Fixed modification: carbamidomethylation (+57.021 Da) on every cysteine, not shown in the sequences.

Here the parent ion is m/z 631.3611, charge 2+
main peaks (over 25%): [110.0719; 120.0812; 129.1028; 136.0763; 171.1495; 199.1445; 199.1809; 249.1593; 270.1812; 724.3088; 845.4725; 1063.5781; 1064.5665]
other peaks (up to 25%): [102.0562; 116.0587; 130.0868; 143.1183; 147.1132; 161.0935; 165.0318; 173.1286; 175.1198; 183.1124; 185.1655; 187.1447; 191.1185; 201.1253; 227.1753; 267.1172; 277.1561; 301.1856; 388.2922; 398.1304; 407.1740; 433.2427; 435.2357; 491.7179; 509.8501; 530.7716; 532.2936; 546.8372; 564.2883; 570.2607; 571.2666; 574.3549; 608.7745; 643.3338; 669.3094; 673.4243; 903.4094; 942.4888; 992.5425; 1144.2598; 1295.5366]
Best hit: VVAFGDVGELKK (prob. 0.99)
Molecular formula: C58H96N14O17; Calculated monoisotopic mass: 1260.7078 Da; Mass error: -0.1 ppm; Intensity explained: 48%; Bond coverage: 7 of 11; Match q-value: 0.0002; Precursor neutral mass: 1260.708 Da
Fragment ions: [(171.1495, "a2"), (199.1445, "b2"), (1063.5781, "y10"), (120.0812, "imm F"), (270.1812, "b3"), (845.4725, "y8"), (129.1028, "y1-H2O"), (147.1132, "y1"), (130.0868, "y1-NH3"), (992.5425, "y9"), (532.2936, "y10²⁺"), (673.4243, "y6"), (574.3549, "y5"), (388.2922, "y3"), (102.0562, "imm E")]

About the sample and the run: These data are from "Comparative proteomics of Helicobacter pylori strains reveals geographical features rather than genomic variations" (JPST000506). Experimental condition: organism: Helicobacter pylori. Protein cleavage by trypsin.